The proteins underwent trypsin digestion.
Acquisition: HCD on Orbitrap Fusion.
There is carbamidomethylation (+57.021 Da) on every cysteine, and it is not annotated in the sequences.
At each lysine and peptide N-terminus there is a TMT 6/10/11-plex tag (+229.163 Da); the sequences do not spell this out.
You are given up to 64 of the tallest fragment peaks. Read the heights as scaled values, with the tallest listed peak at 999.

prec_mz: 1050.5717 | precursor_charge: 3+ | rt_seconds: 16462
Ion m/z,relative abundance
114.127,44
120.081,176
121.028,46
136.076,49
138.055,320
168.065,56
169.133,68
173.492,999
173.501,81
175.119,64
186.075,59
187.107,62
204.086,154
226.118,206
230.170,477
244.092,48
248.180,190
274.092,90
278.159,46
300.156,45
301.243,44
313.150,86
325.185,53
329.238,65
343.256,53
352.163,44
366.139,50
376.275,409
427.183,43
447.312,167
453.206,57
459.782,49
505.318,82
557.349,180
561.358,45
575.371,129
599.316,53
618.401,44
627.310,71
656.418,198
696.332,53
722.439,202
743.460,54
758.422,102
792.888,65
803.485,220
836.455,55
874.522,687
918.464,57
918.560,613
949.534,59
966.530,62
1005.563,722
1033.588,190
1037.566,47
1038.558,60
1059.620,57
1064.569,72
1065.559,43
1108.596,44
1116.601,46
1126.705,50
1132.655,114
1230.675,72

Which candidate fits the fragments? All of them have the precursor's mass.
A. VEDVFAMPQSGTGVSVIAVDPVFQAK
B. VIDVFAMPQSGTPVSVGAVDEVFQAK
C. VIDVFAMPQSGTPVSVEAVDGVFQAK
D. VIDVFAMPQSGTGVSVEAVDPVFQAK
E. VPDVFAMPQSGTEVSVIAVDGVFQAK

Answer: D

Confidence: 0.99
Fragment annotation: 120.08 -> immonium F | 187.11 -> internal-VS | 226.12 -> internal-PQ | 230.17 -> intact tag | 300.16 -> internal-VEA | 301.24 -> a1+ | 313.15 -> internal-PQS | 329.24 -> b1+ | 376.28 -> y1+ | 447.31 -> y2+ | 459.78 -> y6++ | 557.35 -> b3+ | 575.37 -> y3+ | 656.42 -> b4+ | 722.44 -> y4+ | 803.49 -> b5+ | 874.52 -> b6+ | 918.56 -> y6+ | 1005.56 -> b7+ | 1033.59 -> y7+ | 1132.66 -> y8+ | 1230.68 -> b9+